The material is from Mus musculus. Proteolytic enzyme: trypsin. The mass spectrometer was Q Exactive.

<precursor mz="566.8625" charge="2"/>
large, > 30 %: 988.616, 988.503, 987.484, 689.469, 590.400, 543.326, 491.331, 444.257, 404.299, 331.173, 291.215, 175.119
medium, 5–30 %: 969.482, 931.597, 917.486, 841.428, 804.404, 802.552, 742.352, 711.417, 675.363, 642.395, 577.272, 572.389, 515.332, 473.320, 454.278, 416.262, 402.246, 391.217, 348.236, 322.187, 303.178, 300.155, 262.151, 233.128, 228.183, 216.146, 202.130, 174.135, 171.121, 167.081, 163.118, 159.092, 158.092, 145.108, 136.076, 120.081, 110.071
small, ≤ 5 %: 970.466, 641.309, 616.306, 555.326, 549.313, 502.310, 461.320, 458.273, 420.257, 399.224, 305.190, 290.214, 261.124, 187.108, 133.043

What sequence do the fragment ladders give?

Precursor m/z = 566.8625, charge = 2+, neutral mass = 1131.710 Da.

y series read C-terminus first; origin at water plus a proton (19.018):
y1 291.215: +272.197 = K(+144.10)
y2 404.299: +113.084 = L/I
y3 491.331: +87.032 = S
y4 590.400: +99.069 = V
y5 689.469: +99.069 = V
y6 802.552: +113.083 = L/I
y7 931.597: +129.045 = E
From the final y ion to the whole peptide (MH+): 201.12 = G with the terminal +144.10

b ladder, starting at 1.007 for a proton, read from the N-terminus:
b1 202.130: +201.123 = G with the terminal +144.10
b2 331.173: +129.043 = E
b3 444.257: +113.084 = L/I
b4 543.326: +99.069 = V
b5 642.395: +99.069 = V
Mass difference, last b ion to MH+ minus H2O: 472.31 = a gap, not read here

Peptide: (+144.10)-GELVVSLK(+144.10) | calculated mass: 1131.711 Da. The ladders do not distinguish L from I.

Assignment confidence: 0.99
Labelled peaks:
whole tag	145.11
a1	174.14
internal VS	187.11
b1	202.13
y1	291.22
a2	303.18
b2	331.17
y2	404.30
a3	416.26
b3	444.26
y3-H2O	473.32
y3	491.33
a4	515.33
b4	543.33
y4-H2O	572.39
y4	590.40
b5	642.40
y5	689.47
b6-H2O	711.42
y6	802.55
y7	931.60